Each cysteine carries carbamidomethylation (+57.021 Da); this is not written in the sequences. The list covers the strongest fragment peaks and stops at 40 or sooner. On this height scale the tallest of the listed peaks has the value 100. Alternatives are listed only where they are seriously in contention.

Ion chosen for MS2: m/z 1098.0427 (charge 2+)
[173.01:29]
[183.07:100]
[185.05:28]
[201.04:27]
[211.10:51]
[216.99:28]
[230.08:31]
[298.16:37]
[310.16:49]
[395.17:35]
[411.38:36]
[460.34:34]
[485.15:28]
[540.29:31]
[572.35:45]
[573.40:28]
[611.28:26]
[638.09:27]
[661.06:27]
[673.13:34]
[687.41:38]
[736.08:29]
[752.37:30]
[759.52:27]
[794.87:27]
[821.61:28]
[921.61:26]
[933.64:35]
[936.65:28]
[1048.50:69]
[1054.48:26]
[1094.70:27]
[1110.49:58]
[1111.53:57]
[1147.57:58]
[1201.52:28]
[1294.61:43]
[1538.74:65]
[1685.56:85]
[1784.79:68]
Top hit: SLPIVFDEFVDMDFGTGAVK(+8), probability 99%
Theoretical neutral mass: 2194.0748 Da; Precursor error: -1.8 ppm; Backbone bonds with an ion: 11 of 19; Species: Homo sapiens; Residues whose order the peaks leave open: D7-E8, V10-D11, M12-D13, G15-K20
Fragment annotation: 540.29 (y6), 687.41 (y7), 933.64 (y9), 1147.57 (y11), 1294.61 (y12), 1538.74 (y14), 1685.56 (y15), 1784.79 (y16), 1054.48 (y19^2), 201.04 (b2), 298.16 (b3), 411.38 (b4), 183.07 (b2-H2O), 173.01 (a2), 1048.50 (y10 or b9)

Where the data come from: Taxonomy: Homo sapiens. Sample details: strain: HEK293 Flp-In T-REx; material: whole cell lysate; medium: SILAC DMEM high glucose with 10% dialyzed FBS; time: 72 h after siRNA transfection; silac mix: TRABD siRNA versus non-targeting siRNA. Digestion: trypsin. The instrument in this experiment was Orbitrap Ascend; ions were fragmented by HCD. Low-resolution MS/MS; allow 0.5 m/z on fragment masses.